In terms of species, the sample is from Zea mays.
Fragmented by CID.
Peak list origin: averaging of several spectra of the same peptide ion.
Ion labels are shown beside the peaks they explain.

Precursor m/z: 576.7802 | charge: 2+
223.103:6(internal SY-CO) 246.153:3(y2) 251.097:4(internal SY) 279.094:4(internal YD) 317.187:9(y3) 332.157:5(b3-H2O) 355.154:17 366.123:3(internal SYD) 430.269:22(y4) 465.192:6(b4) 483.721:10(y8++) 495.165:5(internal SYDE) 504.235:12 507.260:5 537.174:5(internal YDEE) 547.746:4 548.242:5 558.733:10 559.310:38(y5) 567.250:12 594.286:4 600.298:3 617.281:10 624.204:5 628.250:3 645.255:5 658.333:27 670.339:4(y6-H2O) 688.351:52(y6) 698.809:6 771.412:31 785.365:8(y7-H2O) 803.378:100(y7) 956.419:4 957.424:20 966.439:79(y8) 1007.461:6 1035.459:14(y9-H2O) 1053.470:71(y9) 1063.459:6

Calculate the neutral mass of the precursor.
A neutral mass of 1151.546 Da follows from (m/z − 1.00728) × 2.

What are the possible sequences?
VSYDEELAAR
Certainty: 0.99